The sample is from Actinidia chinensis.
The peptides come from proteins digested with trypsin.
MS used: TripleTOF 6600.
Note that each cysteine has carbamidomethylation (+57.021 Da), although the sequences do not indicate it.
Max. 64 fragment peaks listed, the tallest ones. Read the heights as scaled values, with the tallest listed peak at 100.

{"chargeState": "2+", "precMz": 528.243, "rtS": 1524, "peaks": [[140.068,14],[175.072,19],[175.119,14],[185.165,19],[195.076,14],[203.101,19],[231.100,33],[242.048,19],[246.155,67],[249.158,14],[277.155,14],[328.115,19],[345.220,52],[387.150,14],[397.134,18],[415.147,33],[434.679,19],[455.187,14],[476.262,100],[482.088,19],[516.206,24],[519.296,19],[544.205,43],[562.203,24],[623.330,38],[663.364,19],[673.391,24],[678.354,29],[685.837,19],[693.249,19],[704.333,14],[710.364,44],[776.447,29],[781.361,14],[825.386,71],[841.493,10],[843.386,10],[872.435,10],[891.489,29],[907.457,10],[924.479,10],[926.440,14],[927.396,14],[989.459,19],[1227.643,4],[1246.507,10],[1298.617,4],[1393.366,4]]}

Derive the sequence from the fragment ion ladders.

With a charge of 2+, the precursor at m/z 528.243 amounts to 1054.471 Da as a neutral molecule.

y series, read from the C-terminus, beginning at water plus a proton (19.018):
y1 175.119: +156.101 = R
y2 246.155: +71.036 = A
y3 345.220: +99.065 = V
y4 476.262: +131.042 = M
y5 623.330: +147.068 = F
y6 710.364: +87.034 = S
y7 825.386: +115.022 = D
y8 926.440: +101.054 = T
Delta (MH+ - last y): 129.04 = E

Calculated mass 1054.475 Da; matched peptide ETDSFMVAR.

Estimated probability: 99%
Annotated peaks: y1 175.119; y2 246.155; y3 345.220; y4 476.262; y5 623.330; y6 710.364; y7 825.386; y8 926.440; b2 231.100; b3-H2O 328.115; b4-H2O 415.147; b5-H2O 562.203; b6-H2O 693.249; a2 203.101